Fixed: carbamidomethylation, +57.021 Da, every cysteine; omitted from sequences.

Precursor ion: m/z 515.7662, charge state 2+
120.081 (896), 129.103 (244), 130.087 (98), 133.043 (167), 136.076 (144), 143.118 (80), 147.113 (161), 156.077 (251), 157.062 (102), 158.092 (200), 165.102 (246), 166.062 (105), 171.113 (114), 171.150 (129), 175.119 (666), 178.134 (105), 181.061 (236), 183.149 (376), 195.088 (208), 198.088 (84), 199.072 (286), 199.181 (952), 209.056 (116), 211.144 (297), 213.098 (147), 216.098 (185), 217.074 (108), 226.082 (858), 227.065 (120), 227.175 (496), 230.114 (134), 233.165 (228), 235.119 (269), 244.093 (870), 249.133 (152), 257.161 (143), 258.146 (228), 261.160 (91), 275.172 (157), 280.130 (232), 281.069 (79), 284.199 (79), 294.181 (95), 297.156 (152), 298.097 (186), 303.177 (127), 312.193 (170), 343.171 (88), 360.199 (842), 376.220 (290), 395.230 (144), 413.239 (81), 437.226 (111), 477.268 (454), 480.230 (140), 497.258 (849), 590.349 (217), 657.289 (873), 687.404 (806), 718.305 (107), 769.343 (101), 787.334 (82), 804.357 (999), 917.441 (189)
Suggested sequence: ILFCHGGAR
Reliability: 0.99
Precursor error: +0.0 ppm
Matched intensity: 47%
Backbone bonds with an ion: 7 of 8
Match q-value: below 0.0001
Protein match: Phosphoserine aminotransferase (serC, B4ET24)
Species: Proteus mirabilis
Order not shown by the fragments: G7-A8
Peaks accounted for:
120.081 896 F immonium
129.103 244 none
130.087 98 none
133.043 167 C(cam) immonium
136.076 144 none
143.118 80 none
147.113 161 none
156.077 251 none
157.062 102 none
158.092 200 y1-NH3
165.102 246 none
166.062 105 none
171.113 114 none
171.150 129 none
175.119 666 y1
178.134 105 none
181.061 236 none
183.149 376 none
195.088 208 internal HG
198.088 84 none
199.072 286 none
199.181 952 a2
209.056 116 none
211.144 297 none
213.098 147 none
216.098 185 none
217.074 108 none
226.082 858 none
227.065 120 none
227.175 496 b2
230.114 134 none
233.165 228 internal LF-CO
235.119 269 none
244.093 870 none
249.133 152 y5(2+)
257.161 143 none
258.146 228 none
261.160 91 internal LF
275.172 157 none
280.130 232 none
281.069 79 none
284.199 79 none
294.181 95 none
297.156 152 none
298.097 186 internal CH
303.177 127 y3
312.193 170 none
343.171 88 y4-NH3
360.199 842 y4
376.220 290 none
395.230 144 none
413.239 81 none
437.226 111 none
477.268 454 none
480.230 140 y5-NH3
497.258 849 y5
590.349 217 none
657.289 873 y6
687.404 806 none
718.305 107 none
769.343 101 none
787.334 82 y7-NH3
804.357 999 y7
917.441 189 y8
Probably mixed in: ENVPLTTQK [z=2] - y1 147.113, b2 244.093, y2 275.172, y3 376.220, y4 477.268, y5 590.349, y6 687.404

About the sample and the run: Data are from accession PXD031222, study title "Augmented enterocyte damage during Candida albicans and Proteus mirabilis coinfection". The study's record names Candida albicans and Proteus mirabilis HI4320. Digest: trypsin. MS/MS acquired on Q Exactive HF.